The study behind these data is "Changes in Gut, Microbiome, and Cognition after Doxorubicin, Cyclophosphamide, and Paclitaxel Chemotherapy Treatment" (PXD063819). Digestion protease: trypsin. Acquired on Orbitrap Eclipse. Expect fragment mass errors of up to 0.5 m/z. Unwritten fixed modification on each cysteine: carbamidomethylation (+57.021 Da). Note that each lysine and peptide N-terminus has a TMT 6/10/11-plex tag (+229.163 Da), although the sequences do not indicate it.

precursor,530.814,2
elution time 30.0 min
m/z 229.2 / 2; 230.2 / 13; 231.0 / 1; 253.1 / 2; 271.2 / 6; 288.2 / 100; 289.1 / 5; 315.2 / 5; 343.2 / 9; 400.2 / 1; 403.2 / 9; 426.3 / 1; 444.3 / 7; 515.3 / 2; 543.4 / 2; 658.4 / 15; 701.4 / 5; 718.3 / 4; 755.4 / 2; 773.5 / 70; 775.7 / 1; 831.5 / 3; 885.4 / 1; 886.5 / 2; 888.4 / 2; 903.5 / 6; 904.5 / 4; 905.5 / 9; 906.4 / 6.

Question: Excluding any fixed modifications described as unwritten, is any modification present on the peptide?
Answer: No, none.

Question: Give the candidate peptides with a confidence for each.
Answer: LTVDDIR (0.99)

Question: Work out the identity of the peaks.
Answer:
- 271.2: y2-NH3
- 288.2: y2
- 315.2: a1
- 343.2: b1
- 403.2: y3
- 426.3: b2-H2O
- 444.3: b2
- 515.3: a3
- 543.4: b3
- 658.4: b4
- 701.4: y6-NH3
- 718.3: y6
- 755.4: b5-H2O
- 773.5: b5
- 886.5: b6

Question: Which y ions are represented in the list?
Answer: y2, y3 and y6.

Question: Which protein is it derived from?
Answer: Glucose-6-phosphate 1-dehydrogenase X (G6pdx, Q00612), residues 75 to 81.

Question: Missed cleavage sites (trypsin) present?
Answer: Zero.